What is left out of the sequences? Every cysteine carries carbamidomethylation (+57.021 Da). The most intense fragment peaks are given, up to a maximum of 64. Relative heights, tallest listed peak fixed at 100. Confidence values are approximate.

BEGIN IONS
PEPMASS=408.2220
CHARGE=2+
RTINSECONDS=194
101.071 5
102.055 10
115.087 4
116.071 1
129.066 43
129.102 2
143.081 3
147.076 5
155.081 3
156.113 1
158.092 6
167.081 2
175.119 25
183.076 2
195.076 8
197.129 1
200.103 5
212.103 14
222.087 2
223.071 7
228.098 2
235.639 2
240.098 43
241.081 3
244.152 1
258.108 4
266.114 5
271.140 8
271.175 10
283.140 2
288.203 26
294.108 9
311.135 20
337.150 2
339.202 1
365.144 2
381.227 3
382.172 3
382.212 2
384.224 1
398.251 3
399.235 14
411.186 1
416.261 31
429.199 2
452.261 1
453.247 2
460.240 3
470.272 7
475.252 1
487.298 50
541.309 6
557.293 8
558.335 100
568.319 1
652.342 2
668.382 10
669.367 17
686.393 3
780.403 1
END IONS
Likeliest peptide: EQAAQLR (50%) / EQAAQIR (50%)
These differ only by I and L, which have the same mass.
Fragment assignments, assuming the first:
* 101.071 = immonium Q
* 102.055 = a1
* 115.087 = AA-CO internal
* 143.081 = AA internal
* 158.092 = y1-NH3
* 175.119 = y1
* 200.103 = QA internal
* 235.639 = y4-NH3++
* 240.098 = b2-H2O
* 241.081 = b2-NH3
* 244.152 = y4++
* 258.108 = b2
* 271.140 = QAA internal
* 271.175 = y2-NH3
* 288.203 = y2
* 311.135 = b3-H2O
* 382.172 = b4-H2O
* 384.224 = AAQL internal
* 398.251 = y3-H2O
* 399.235 = y3-NH3
* 416.261 = y3
* 470.272 = y4-NH3
* 487.298 = y4
* 541.309 = y5-NH3
* 558.335 = y5
* 669.367 = y6-NH3
* 686.393 = y6

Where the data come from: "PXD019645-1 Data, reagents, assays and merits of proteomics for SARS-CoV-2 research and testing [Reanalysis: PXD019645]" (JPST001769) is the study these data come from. Proteins were cut into peptides with trypsin. Mass spectrometer used: Orbitrap Fusion Lumos.